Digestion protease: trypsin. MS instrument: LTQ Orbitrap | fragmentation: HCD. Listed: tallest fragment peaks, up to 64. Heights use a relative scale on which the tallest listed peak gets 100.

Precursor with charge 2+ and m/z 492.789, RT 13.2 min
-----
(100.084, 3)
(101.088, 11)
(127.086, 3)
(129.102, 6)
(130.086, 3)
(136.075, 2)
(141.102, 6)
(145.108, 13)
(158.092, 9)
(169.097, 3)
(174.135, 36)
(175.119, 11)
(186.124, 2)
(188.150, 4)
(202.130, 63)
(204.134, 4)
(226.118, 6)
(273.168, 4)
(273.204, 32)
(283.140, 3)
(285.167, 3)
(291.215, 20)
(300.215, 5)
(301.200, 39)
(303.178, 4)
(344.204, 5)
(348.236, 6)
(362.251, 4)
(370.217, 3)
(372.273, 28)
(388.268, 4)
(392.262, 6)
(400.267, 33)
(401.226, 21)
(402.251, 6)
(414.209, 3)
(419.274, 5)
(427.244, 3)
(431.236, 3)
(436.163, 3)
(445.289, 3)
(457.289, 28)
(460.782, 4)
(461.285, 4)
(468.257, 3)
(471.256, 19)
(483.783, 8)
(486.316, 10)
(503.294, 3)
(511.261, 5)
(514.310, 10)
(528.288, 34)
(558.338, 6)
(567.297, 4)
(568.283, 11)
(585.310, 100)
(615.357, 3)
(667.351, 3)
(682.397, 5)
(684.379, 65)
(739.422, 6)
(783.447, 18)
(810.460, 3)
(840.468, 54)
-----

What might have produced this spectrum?
1. (itraq4)-GVVGPQGAR	very high, 99%

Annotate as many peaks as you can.
145.11 is cleaved tag; 158.09 is y1-17; 174.14 is a1; 175.12 is y1; 202.13 is b1; 226.12 is internal-PQ; 273.20 is a2; 283.14 is internal-GPQ; 285.17 is y3-18; 301.20 is b2; 303.18 is y3; 372.27 is a3; 400.27 is b3; 414.21 is y4-17; 431.24 is y4; 457.29 is b4; 483.78 is precursor-18^2+; 511.26 is y5-17; 528.29 is y5; 568.28 is y6-17; 585.31 is y6; 667.35 is y7-17; 682.40 is b6; 684.38 is y7; 739.42 is b7; 783.45 is y8; 810.46 is b8

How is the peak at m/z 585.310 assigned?
For m/z 585.310, the assignment is y6: the last 6 residues (GPQGAR), charge 1+.

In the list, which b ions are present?
b1, b2, b3, b4, b6, b7 and b8.

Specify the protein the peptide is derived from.
Collagen alpha-2(I) chain (COL1A2, P08123), residues 157 to 165.

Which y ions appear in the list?
y1, y3, y4, y5, y6, y7 and y8.